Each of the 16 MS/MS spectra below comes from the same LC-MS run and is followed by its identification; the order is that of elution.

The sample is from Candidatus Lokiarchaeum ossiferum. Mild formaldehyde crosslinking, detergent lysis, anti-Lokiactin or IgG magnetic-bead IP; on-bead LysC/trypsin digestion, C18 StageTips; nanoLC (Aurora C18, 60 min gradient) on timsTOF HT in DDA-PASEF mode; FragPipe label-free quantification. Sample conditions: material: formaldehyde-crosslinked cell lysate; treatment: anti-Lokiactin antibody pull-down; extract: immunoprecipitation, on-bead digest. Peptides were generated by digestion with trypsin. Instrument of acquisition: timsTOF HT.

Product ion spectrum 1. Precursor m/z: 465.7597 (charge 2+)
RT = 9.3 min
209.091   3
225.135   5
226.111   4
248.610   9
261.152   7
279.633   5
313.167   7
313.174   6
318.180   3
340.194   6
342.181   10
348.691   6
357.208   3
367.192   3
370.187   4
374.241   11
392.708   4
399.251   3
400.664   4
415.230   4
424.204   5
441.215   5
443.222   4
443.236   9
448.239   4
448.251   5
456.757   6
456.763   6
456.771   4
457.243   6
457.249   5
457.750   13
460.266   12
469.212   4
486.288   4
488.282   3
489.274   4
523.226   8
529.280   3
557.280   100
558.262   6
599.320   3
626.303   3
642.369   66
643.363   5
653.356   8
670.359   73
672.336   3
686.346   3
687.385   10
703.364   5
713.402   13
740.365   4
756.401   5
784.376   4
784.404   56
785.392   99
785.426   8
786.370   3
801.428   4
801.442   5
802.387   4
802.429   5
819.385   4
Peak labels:
261.152: y2+
357.208: y3-NH3+
374.241: y3+
392.708: b7++
443.222: internal NTNL
443.236: b4+
456.757: parent-H2O++
457.249: parent-NH3++
488.282: y4+
529.280: a5+
557.280: b5+
642.369: a6+
670.359: b6+
686.346: y6-NH3+
703.364: y6+
784.404: b7+
Hits: {"ARNTNLNK": "very likely, 95%"}
Intensity explained: 50%; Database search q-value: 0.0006; Precursor neutral mass: 929.505 Da

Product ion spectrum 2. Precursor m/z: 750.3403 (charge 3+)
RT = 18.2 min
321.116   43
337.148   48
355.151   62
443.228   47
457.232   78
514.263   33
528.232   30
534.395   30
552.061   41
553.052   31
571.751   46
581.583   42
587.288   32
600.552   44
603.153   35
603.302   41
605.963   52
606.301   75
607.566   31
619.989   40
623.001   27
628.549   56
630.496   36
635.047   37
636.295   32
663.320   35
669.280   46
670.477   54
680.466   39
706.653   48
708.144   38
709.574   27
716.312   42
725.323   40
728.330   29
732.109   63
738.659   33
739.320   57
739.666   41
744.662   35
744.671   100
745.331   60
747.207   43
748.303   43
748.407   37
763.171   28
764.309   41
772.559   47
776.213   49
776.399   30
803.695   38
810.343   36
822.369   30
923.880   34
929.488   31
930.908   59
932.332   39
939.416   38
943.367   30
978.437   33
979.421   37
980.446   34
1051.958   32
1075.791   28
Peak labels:
457.232: b8++
514.263: b9++
603.302: y5+
606.301: b5+
636.295: b11++
716.312: b12++
744.662: parent-NH3+++
764.309: b13-H2O++
776.399: b7+
822.369: y14++
978.437: y8+
1051.958: b18++
Hits: {"YRQTGLGHNDEC(+57.02)NTNVNEK": "very likely, 90%"}
Intensity explained: 19%; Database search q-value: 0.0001; Precursor neutral mass: 2247.999 Da

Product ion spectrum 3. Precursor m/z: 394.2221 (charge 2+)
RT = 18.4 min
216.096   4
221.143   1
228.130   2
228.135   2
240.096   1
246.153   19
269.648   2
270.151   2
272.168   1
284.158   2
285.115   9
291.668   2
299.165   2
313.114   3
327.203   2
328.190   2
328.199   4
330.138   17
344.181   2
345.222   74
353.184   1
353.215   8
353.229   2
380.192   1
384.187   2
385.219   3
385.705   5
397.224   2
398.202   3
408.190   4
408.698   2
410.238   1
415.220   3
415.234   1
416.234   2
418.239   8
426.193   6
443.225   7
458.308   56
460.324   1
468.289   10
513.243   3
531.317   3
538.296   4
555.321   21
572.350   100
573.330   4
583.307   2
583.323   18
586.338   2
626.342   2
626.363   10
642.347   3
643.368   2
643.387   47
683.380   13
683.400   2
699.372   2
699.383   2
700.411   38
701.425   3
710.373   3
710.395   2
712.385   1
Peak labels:
216.096: b3+
221.143: y4-NH3++
228.135: internal NI
246.153: y2+
313.114: b4-NH3+
327.203: internal NIV
328.199: y3-NH3+
330.138: b4+
345.222: y3+
385.219: parent-H2O++
385.705: parent-NH3++
426.193: b5-NH3+
443.225: b5+
458.308: y4+
555.321: y5-NH3+
572.350: y5+
626.363: y6-NH3+
643.387: y6+
683.380: y7-NH3+
700.411: y7+
Hits: {"SGANIVAR": "near certain, 99%"}
Intensity explained: 76%; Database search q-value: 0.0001; Precursor neutral mass: 786.430 Da

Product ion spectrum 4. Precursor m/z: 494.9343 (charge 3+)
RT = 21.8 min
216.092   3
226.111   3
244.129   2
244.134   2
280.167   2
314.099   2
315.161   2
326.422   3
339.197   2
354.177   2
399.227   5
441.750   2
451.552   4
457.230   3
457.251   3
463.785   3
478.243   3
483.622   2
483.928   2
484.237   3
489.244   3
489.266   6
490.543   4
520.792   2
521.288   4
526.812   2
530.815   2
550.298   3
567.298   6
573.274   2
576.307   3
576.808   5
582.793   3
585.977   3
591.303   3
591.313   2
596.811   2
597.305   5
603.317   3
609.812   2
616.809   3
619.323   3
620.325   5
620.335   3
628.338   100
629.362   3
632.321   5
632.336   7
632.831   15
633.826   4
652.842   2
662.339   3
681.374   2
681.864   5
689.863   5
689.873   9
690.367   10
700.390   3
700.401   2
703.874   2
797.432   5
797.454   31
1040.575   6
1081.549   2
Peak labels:
244.129: internal DK
399.227: y7++
489.266: parent-NH3+++
520.792: y9++
550.298: internal PPQNI
576.307: y10-NH3++
609.812: b11-NH3++
628.338: y11++
700.401: y6+
797.454: y7+
1040.575: y9+
Hits: {"NISQDKPPQNITK": "very likely, 90%"}
Intensity explained: 46%; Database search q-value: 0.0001; Precursor neutral mass: 1481.781 Da

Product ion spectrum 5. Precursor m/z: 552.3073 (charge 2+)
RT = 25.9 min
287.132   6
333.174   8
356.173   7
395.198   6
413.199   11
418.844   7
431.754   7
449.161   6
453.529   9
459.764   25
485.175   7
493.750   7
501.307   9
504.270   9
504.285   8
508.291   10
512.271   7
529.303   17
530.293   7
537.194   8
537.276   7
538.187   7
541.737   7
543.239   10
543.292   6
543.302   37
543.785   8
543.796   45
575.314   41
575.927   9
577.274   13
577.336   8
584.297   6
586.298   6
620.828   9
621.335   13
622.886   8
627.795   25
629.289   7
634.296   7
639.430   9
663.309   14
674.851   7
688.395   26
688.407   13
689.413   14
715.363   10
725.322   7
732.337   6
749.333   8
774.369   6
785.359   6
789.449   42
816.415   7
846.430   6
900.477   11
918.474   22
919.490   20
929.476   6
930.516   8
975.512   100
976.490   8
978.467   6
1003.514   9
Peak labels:
501.307: a5+
504.285: y4+
512.271: b5-NH3+
529.303: b5+
543.302: parent-H2O++
543.796: parent-NH3++
575.314: y5+
688.395: y6+
715.363: b7+
789.449: y7+
816.415: b8+
900.477: y8-H2O+
918.474: y8+
929.476: b9+
975.512: y9+
Hits: {"KGETLADTIR": "near certain, 99%"}
Intensity explained: 47%; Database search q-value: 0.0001; Precursor neutral mass: 1102.600 Da

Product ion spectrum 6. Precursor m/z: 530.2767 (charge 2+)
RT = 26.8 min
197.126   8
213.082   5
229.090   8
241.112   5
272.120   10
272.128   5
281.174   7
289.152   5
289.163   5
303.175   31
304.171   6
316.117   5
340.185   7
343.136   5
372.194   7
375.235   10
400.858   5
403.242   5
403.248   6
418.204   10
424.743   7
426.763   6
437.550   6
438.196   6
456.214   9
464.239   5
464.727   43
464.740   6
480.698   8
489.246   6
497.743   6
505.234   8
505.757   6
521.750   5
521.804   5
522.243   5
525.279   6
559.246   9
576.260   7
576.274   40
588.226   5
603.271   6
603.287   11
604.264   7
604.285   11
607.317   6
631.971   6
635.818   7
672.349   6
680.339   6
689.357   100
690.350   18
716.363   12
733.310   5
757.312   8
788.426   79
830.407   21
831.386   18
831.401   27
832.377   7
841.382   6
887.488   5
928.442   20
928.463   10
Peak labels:
272.128: b3+
289.163: y2+
505.234: y4+
559.246: y5-NH3+
576.274: y5+
689.357: y6+
788.426: y7+
887.488: y8+
Hits: {"DGVVLATDNR": "near certain, 99%"}
Intensity explained: 33%; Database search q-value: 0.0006; Precursor neutral mass: 1058.539 Da

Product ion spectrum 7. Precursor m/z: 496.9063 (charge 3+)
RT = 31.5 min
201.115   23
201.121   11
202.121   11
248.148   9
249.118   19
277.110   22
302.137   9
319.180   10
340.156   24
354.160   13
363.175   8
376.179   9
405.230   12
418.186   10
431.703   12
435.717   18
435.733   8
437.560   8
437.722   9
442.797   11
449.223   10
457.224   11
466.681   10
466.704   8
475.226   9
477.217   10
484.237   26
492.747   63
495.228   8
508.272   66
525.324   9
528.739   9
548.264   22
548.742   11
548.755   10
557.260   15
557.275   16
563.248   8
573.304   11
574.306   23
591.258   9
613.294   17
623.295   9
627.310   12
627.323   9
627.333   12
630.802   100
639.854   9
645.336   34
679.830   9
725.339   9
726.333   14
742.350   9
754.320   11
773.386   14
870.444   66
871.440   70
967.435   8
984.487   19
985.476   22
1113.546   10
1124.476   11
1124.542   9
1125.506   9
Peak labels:
201.121: a2+
363.175: internal PQH
435.733: y7++
477.217: internal NPQH
484.237: y8-NH3++
492.747: y8++
508.272: y4+
548.264: y9-H2O++
548.755: y9-NH3++
557.275: y9++
623.295: internal PQHPY
627.323: y5-H2O+
630.802: y10++
645.336: y5+
773.386: y6+
870.444: y7+
871.440: y7+ 13C
984.487: y8+
1113.546: y9+
Hits: {"DIFENPQHPYTK": "near certain, 99%"}
Intensity explained: 51%; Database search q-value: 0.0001; Precursor neutral mass: 1487.697 Da

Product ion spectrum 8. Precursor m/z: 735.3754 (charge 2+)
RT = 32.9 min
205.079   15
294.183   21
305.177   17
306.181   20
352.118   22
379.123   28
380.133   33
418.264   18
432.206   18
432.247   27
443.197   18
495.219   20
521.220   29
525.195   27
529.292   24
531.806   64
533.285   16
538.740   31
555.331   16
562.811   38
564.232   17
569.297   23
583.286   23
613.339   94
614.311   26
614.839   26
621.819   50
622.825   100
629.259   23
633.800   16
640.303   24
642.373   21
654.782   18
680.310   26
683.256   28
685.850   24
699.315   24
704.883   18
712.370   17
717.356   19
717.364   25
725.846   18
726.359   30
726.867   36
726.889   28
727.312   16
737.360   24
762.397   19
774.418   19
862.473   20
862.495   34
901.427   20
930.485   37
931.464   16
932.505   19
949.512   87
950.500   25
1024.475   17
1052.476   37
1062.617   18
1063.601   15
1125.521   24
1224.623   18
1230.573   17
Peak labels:
305.177: y3+
418.264: y4+
521.220: b4+
531.806: y10++
555.331: y5+
583.286: b10++
613.339: y11++
726.359: parent-H2O++
726.867: parent-NH3++
727.312: b6-H2O+
862.495: y8+
932.505: y9-NH3+
949.512: y9+
1052.476: b9+
1062.617: y10+
Hits: {"DEYLSHGIHIGTK": "near certain, 99%"}
Intensity explained: 31%; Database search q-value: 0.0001; Precursor neutral mass: 1468.736 Da

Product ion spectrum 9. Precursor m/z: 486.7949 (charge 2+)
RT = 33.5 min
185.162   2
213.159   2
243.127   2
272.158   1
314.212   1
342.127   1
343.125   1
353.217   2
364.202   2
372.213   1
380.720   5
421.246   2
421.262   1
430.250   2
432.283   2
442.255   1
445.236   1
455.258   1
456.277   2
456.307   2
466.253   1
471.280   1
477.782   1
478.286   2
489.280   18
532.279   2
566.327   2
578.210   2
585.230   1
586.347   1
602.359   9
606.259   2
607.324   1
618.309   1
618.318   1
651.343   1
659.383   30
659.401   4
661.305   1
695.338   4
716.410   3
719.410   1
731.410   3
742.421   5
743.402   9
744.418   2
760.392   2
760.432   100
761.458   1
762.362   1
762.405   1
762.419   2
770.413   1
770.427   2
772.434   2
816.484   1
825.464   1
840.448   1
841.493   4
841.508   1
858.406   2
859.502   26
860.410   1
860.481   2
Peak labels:
185.162: a2+
213.159: b2+
272.158: internal TGI
314.212: b3+
353.217: b4-H2O+
372.213: y7-NH3++
380.720: y7++
421.246: y8-H2O++
430.250: y8++
477.782: parent-H2O++
478.286: parent-NH3++
489.280: y4+
602.359: y5+
659.383: y6+
742.421: y7-H2O+
743.402: y7-NH3+
760.432: y7+
841.493: y8-H2O+
859.502: y8+
Hits: {"IVTGINSLR": "near certain, 99%"}
Intensity explained: 75%; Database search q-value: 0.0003; Precursor neutral mass: 971.575 Da

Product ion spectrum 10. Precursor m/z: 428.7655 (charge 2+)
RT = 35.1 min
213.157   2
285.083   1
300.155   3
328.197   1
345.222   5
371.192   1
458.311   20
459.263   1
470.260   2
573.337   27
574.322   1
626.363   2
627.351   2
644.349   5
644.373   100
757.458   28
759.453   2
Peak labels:
213.157: b2+
573.337: y5+
626.363: y6-H2O+
627.351: y6-NH3+
644.373: y6+
757.458: y7+
Hits: {"VIANSKPK": "very likely, 90%"}
Intensity explained: 79%; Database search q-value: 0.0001; Precursor neutral mass: 855.516 Da

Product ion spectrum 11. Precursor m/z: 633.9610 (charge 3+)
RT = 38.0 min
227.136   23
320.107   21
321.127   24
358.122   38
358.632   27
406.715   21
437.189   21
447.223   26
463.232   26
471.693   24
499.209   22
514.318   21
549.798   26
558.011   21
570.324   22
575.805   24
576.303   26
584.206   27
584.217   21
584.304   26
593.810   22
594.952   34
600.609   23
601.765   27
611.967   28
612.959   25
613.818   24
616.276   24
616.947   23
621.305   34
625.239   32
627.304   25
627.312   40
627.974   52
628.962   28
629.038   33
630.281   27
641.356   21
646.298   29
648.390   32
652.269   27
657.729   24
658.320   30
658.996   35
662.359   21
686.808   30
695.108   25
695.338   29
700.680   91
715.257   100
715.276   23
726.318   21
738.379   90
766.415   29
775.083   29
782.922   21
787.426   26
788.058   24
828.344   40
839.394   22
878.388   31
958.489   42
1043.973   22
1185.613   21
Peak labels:
437.189: y3+
471.693: y7++
584.217: y4+
584.304: b10-H2O++
641.356: b5+
715.257: y5+
828.344: y6+
878.388: y7-CH4SO+
958.489: b8+
1185.613: b10+
Hits: {"ERLIEESTNLMM(+15.99)DM(+15.99)R": "very likely, 85%"}
Intensity explained: 18%; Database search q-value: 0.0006; Precursor neutral mass: 1898.861 Da

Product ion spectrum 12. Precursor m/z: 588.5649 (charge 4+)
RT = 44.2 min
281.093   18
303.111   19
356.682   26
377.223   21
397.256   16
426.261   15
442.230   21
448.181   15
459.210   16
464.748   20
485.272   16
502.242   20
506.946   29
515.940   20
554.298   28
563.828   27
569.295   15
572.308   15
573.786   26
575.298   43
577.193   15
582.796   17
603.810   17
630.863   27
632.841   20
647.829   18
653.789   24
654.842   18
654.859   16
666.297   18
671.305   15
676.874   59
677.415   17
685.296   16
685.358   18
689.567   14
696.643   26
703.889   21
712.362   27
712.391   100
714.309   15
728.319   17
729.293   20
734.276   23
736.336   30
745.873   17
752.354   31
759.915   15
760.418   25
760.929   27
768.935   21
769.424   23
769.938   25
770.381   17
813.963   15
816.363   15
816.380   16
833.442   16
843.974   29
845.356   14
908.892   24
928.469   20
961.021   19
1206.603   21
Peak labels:
397.256: y3+
464.748: b9++
485.272: b5+
554.298: b6-H2O+
572.308: b6+
676.874: y11++
703.889: y12-NH3++
712.391: y12++
759.915: y13-H2O++
760.418: y13-NH3++
768.935: y13++
833.442: y14++
928.469: b9+
Hits: {"IKGDASNEIATQIRDINDHLK": "very likely, 90%"}
Intensity explained: 26%; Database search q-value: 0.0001; Precursor neutral mass: 2350.230 Da

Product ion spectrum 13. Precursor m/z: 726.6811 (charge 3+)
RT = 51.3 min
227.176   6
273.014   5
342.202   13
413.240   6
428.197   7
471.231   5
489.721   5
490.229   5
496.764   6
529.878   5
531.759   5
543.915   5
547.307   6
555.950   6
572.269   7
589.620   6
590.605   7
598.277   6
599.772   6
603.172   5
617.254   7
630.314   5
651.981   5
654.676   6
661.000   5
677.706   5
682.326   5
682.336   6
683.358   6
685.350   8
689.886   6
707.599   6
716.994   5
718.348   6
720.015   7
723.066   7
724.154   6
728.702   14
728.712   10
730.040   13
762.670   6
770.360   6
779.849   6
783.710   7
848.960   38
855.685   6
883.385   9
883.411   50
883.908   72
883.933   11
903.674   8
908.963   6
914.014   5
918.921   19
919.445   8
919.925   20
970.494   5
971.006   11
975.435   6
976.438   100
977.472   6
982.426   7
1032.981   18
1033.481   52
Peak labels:
227.176: b2+
342.202: b3+
413.240: b4+
630.314: y10++
683.358: y5-H2O+
883.411: y14++
883.908: y14++ 13C
918.921: y15++
976.438: y16++
1032.981: y17++
Hits: {"ILDAPYDMC(+57.02)IGVEPDWRK": "very likely, 90%"}
Intensity explained: 40%; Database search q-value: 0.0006; Precursor neutral mass: 2177.021 Da

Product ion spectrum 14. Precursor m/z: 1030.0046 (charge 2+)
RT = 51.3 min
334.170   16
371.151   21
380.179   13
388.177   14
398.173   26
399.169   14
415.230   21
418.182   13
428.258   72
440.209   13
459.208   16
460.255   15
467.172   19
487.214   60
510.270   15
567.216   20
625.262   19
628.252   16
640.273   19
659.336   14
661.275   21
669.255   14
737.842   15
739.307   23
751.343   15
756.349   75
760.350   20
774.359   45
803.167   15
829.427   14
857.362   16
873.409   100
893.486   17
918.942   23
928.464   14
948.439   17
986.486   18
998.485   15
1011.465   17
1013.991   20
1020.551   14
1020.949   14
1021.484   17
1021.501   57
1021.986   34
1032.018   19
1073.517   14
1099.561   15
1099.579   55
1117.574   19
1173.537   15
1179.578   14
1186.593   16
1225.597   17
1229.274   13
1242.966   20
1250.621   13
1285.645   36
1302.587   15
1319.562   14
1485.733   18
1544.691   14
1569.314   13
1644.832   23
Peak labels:
398.173: b5-H2O+
428.258: y4+
487.214: b6+
661.275: b8+
756.349: b9-H2O+
774.359: b9+
873.409: y8+
928.464: y19-NH3++
986.486: y9+
1021.484: parent-NH3++
1021.986: parent-NH3++ 13C
1073.517: b12+
1099.579: y10+
1186.593: b13+
1285.645: y12+
1485.733: y14+
1544.691: b16+
Hits: {"DAAASASSLGELLNDESPGVR": "very likely, 90%"}
Intensity explained: 44%; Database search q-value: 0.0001; Precursor neutral mass: 2057.995 Da

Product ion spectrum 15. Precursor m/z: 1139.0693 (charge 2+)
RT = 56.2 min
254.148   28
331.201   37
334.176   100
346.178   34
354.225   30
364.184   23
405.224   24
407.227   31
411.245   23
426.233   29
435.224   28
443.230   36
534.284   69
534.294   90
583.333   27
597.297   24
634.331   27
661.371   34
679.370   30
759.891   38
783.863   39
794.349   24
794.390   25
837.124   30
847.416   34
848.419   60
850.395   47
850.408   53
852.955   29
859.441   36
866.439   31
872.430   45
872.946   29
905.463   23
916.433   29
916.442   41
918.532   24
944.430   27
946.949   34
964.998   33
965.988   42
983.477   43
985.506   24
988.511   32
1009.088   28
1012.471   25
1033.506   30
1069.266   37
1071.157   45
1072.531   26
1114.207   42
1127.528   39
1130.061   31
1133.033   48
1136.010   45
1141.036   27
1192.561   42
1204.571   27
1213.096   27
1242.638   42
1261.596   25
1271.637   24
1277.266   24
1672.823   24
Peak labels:
334.176: b3+
534.294: b5+
847.416: b8+
850.408: y7+
872.430: y15++
1072.531: b10+
1130.061: parent-H2O++
Hits: {"AVYLSPESPQIEIGDNEFLR": "very likely, 90%"}
Intensity explained: 17%; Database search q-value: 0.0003; Precursor neutral mass: 2276.124 Da

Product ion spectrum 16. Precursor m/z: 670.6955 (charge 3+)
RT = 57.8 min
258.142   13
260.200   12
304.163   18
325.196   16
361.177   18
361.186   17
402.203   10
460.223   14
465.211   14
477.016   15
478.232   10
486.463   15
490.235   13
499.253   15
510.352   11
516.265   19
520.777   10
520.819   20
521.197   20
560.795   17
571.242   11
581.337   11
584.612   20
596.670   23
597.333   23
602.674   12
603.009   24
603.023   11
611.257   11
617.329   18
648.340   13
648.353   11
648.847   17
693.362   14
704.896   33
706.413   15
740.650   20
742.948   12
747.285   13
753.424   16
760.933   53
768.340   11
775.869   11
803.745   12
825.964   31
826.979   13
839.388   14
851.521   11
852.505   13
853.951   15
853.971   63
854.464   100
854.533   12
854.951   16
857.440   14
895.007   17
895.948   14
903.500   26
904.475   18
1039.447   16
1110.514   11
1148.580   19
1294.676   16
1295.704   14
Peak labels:
260.200: y2+
304.163: b3+
361.186: b4+
490.235: b5+
760.933: y13++
851.521: y7+
853.971: y15++
903.500: y16++
1294.676: y11+
Hits: {"GFVGEILSNNQPMLHIIK": "very likely, 90%"}
Intensity explained: 20%; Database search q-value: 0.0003; Precursor neutral mass: 2009.065 Da